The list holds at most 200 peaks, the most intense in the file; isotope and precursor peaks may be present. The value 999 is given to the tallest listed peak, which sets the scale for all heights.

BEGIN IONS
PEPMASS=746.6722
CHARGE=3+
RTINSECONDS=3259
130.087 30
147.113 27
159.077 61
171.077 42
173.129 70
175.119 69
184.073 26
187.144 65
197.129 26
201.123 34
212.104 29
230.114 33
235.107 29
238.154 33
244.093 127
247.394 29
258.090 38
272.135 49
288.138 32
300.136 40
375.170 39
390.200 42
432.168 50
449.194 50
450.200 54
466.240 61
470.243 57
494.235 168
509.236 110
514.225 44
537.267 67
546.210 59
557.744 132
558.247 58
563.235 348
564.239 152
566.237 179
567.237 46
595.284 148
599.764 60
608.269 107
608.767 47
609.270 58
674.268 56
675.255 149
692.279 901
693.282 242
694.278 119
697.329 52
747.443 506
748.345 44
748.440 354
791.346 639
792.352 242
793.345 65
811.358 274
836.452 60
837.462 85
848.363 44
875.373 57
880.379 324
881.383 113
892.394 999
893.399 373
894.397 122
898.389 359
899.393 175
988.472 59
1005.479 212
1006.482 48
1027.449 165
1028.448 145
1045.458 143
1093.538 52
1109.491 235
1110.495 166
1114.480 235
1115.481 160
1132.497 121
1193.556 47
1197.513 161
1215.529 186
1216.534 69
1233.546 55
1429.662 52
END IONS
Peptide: [+57.0215]-ADIHTTDSFSTLTVENC[+57.0215]NR (prob. 0.70)
Fragment matches: 173.129 internal TV-CO, 175.119 y1, 201.123 internal TV, 235.107 internal SF, 244.093 b2, 272.135 y2-NH3, 432.168 y3-NH3, 449.194 y3, 466.240 a4, 494.235 b4, 514.225 b9-H2O^2, 546.210 y4-NH3, 557.744 b10-H2O^2, 558.247 b10-H2O^2 isotope, 563.235 y4, 564.239 y4 isotope, 595.284 b5, 608.269 b11-H2O^2, 608.767 b11-H2O^2 isotope, 609.270 b11-H2O^2 2nd isotope, 674.268 y5-H2O, 675.255 y5-NH3, 692.279 y5, 693.282 y5 isotope, 791.346 y6, 792.352 y6 isotope, 793.345 b7-H2O, 811.358 b7, 875.373 y7-NH3, 880.379 b8-H2O, 881.383 b8-H2O isotope, 892.394 y7, 893.399 y7 isotope, 894.397 y7 2nd isotope, 898.389 b8, 899.393 b8 isotope, 1005.479 y8, 1006.482 y8 isotope, 1027.449 b9-H2O, 1028.448 b9-H2O isotope, 1045.458 b9, 1114.480 b10-H2O, 1115.481 b10-H2O isotope, 1132.497 b10, 1193.556 y10, 1215.529 b11-H2O, 1216.534 b11-H2O isotope, 1233.546 b11, 1429.662 b13-H2O

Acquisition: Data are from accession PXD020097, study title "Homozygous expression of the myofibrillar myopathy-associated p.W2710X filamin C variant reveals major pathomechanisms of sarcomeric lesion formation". This one is from Mus musculus. Conditions of this sample: material: soleus muscle fiber sarcoplasm, laser-microdissected; extract: tryptic digest. Proteolysis was carried out with trypsin. What were the spectra measured on? Q Exactive.